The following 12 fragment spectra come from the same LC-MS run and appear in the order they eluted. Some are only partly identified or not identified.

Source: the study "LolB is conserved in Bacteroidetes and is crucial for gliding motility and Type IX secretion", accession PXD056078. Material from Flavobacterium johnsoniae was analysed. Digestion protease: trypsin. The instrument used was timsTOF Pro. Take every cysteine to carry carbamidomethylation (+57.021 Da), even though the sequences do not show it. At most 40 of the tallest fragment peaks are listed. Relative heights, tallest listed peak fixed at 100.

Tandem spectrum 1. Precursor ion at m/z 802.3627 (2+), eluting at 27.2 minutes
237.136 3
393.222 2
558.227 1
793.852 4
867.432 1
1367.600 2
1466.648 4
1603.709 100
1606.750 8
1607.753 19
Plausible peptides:
1. HVGVSNENSWGMMR, tentative
Neutral mass: 1602.711 Da
Interpreted peaks: 1367.600 y12, 1466.648 y13 +V, 237.136 b2 +HV, 393.222 b4 +GV, 793.852 p-NH3++, 1603.709 p

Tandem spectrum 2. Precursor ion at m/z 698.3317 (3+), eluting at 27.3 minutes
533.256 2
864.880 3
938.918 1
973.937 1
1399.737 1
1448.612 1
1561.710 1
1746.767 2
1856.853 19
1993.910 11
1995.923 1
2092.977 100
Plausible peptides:
1. VHKDSERDYWMIADEAK, good
Modifications: none
From protein: ATP-dependent Clp protease proteolytic subunit (clpP, A0A1M6RHV8)
Species: Flavobacterium johnsoniae
Neutral mass: 2091.973 Da
Interpreted peaks: 533.256 y5, 864.880 y14++, 1856.853 y15 +K, 1993.910 y16 +H, 973.937 b16++, 2092.977 p

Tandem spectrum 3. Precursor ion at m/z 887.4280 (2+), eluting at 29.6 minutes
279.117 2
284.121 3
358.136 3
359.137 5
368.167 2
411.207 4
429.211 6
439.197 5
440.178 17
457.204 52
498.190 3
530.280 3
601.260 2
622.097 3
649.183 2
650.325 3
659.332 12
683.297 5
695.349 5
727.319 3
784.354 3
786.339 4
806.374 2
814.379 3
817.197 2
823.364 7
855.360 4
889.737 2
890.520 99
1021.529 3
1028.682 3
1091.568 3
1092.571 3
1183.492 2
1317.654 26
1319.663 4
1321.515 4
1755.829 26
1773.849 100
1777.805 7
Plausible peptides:
1. QDNVPETDENITGLTK, good
Modifications: none
From protein: NADH dehydrogenase subunit L (nuoL, A5FKJ6)
Species: Flavobacterium johnsoniae
Neutral mass: 1772.841 Da
Interpreted peaks: 1091.568 y10, 1317.654 y12 +PE, 659.332 y12++, 358.136 b3 +QDN, 457.204 b4 +V, 683.297 b6 +PE, 784.354 b7 +T, 650.325 y12-H2O++, 439.197 b4-H2O, 440.178 b4-NH3, 429.211 a4, 1773.849 p, 1092.571 y10 isotope

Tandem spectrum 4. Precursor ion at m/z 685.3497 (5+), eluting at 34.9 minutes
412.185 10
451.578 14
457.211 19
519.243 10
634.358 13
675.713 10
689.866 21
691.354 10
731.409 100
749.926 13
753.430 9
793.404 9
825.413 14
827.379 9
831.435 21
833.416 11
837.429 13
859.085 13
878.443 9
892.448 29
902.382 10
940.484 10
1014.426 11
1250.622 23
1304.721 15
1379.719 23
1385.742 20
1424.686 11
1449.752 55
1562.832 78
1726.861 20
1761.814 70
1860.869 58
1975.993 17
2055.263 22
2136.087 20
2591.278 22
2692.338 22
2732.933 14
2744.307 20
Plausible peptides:
1. GAEM(+15.99)IAHTIKPNVAIVTDVCHDTTTPMIDKK, good
Modifications: oxidation on M4
From protein: Putative aminopeptidase FrvX (SAMN05444388_1213, A0A1M5VX48)
Species: Flavobacterium johnsoniae
Neutral mass: 3421.712 Da
Interpreted peaks: 634.358 y5, 731.409 y6 +P, 1761.814 y15, 1860.869 y16 +V, 827.379 b8, 689.866 b13++, 1449.752 b14 +A, 1562.832 b15 +I, 2591.278 b24, 2692.338 b25 +T, 457.211 int(PMID)

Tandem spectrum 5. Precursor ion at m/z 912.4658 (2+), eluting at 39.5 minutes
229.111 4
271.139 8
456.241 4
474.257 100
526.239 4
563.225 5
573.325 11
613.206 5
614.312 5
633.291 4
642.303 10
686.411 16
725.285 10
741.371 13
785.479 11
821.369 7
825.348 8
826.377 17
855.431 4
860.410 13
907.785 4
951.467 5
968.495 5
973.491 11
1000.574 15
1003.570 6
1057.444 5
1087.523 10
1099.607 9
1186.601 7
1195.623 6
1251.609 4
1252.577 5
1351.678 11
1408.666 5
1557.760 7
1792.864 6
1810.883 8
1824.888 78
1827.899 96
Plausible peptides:
1. LGM(+15.99)EDYVSQVLVPTEK, good
Modifications: oxidation on M3
From protein: Transcription termination/antitermination protein NusG (nusG, A0A1M5U8Q4)
Species: Flavobacterium johnsoniae
Neutral mass: 1822.917 Da
Interpreted peaks: 474.257 y4, 573.325 y5 +V, 686.411 y6 +L, 785.479 y7 +V, 1000.574 y9 +SQ, 725.285 b6, 1251.609 b11

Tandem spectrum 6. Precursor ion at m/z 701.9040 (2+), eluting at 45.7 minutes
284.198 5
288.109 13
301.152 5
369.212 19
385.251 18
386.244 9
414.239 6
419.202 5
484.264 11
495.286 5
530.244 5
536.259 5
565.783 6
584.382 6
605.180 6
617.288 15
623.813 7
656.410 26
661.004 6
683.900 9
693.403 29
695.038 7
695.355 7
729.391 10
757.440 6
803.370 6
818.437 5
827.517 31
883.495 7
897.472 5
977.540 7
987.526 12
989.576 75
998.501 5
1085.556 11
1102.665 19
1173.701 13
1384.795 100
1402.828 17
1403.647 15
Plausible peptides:
1. QTAIYGLATVLPR, firm
Modifications: none
Neutral mass: 1401.793 Da
Interpreted peaks: 385.251 y3 +LPR, 656.410 y6 +ATV, 989.576 y9 +YGL, 495.286 y9++, 1102.665 y10 +I, 1173.701 y11 +A, 301.152 b3 +QTA, 414.239 b4 +I, 818.437 b8, 617.288 b6-NH3, 729.391 b7-H2O, 693.403 p-NH3++

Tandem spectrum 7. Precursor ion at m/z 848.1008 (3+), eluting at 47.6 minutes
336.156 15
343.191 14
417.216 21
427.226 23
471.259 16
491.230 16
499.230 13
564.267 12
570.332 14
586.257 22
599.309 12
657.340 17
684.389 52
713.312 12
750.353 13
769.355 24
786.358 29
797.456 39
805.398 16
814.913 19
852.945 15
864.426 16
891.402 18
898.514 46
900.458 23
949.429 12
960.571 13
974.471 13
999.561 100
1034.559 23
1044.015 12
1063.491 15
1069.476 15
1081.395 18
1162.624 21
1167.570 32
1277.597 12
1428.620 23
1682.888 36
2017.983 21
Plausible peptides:
1. VNNLTDELYFNGYTTINVQAPR, good
Modifications: none
From protein: Iron complex outermembrane recepter protein (SAMN05444388_11291, A0A1M5TY00)
Species: Flavobacterium johnsoniae
Neutral mass: 2541.281 Da
Interpreted peaks: 471.259 y4, 570.332 y5 +V, 684.389 y6 +N, 797.456 y7 +I, 898.514 y8 +T, 999.561 y9 +T, 1162.624 y10 +Y, 786.358 b7

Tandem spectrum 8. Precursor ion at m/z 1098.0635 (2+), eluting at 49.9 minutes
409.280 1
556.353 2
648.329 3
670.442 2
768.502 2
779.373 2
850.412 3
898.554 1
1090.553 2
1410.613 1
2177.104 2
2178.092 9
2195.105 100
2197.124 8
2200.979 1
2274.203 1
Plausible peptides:
1. LPVVFIVENNGYAMGTSVER, good
Modifications: none
From protein: Pyruvate dehydrogenase E1 component subunit alpha (pdhA, A0A1M5GET3)
Species: Flavobacterium johnsoniae
Neutral mass: 2194.112 Da
Interpreted peaks: 648.329 y6, 779.373 y7 +M, 850.412 y8 +A, 409.280 b4, 556.353 b5 +F, 768.502 b7 +IV, 1410.613 y13-NH3, 2195.105 p

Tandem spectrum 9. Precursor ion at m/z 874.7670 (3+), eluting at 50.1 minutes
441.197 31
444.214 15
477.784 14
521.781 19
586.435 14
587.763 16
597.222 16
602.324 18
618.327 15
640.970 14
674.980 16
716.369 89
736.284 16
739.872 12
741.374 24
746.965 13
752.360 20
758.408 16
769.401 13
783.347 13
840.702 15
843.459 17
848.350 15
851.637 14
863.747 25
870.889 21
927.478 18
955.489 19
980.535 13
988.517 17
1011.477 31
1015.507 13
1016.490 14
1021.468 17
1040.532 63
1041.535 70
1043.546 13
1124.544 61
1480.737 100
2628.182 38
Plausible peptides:
1. QVFQVNPNSQPDLDPYTYLVER, good
Modifications: none
From protein: Thiamine-monophosphate kinase (thiL, A0A1J7CCQ4)
Species: Flavobacterium johnsoniae
Neutral mass: 2621.279 Da
Interpreted peaks: 1040.532 y8, 1480.737 y12, 1124.544 y19++, 602.324 b5, 716.369 b6 +N, 927.478 b8 +PN, 441.197 int(PDLD), 1041.535 y8 isotope

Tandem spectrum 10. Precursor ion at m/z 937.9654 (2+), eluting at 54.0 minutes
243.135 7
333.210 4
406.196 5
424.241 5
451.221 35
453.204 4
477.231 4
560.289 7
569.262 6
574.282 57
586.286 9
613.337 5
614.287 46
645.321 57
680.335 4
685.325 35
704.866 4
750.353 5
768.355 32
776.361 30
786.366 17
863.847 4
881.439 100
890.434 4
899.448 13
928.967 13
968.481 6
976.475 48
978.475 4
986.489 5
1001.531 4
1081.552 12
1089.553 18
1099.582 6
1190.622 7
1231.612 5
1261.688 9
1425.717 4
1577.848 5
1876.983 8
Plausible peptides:
1. (-17.03)-QPLEYATISIMAPNDTK, firm
Modifications: cyclisation to pyroglutamate on the N-terminus
Neutral mass: 1873.916 Da
Interpreted peaks: 477.231 y4, 574.282 y5 +P, 645.321 y6 +A, 776.361 y7 +M, 976.475 y9 +SI, 1089.553 y10 +I, 1190.622 y11 +T, 451.221 b4, 614.287 b5 +Y, 685.325 b6 +A, 786.366 b7 +T, 899.448 b8 +I, 986.489 b9 +S, 1099.582 b10 +I, 768.355 b7-H2O, 881.439 b8-H2O, 968.481 b9-H2O, 1081.552 b10-H2O, 586.286 a5, 928.967 p-H2O++, 243.135 int(LE), 406.196 int(LEY)

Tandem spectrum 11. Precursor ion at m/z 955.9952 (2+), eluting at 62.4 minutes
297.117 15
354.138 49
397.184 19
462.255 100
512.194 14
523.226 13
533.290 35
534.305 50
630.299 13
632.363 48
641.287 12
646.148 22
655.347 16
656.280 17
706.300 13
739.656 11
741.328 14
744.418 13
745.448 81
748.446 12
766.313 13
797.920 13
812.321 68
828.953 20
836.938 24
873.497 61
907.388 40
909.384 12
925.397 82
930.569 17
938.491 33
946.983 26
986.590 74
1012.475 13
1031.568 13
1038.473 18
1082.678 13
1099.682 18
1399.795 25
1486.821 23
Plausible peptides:
1. (-17.03)-QQGGASGNELLQLVAEVSK, firm
Modifications: cyclisation to pyroglutamate on the N-terminus
From protein: Oxygen tolerance (SAMN05444388_10993, A0A1M5S1N8)
Species: Flavobacterium johnsoniae
Neutral mass: 1909.976 Da
Interpreted peaks: 462.255 y4, 533.290 y5 +A, 632.363 y6 +V, 745.448 y7 +L, 873.497 y8 +Q, 986.590 y9 +L, 1099.682 y10 +L, 1399.795 y13 +GNE, 1486.821 y14 +S, 297.117 b3 +(-17.03)-QQG, 354.138 b4 +G, 812.321 b9, 925.397 b10 +L, 1038.473 b11 +L, 907.388 b10-H2O, 946.983 p-H2O++

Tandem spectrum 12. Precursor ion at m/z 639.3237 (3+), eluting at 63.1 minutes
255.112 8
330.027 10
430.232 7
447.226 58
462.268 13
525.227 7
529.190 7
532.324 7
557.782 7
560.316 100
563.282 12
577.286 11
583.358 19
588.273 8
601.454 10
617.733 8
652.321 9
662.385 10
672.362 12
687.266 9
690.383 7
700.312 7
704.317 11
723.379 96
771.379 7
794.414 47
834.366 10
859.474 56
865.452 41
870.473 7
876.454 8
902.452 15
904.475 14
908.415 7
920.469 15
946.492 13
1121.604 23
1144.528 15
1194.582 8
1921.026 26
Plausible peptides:
1. TIFQSIETMAAYISANR, good
Modifications: none
From protein: Acyl carrier protein (BKM63_06440, A0A1J7BUY3)
Species: Flavobacterium johnsoniae
Neutral mass: 1914.949 Da
Interpreted peaks: 447.226 y4, 560.316 y5 +I, 723.379 y6 +Y, 794.414 y7 +A, 865.452 y8 +A, 690.383 b6, 920.469 b8 +ET, 672.362 b6-H2O, 902.452 b8-H2O, 662.385 a6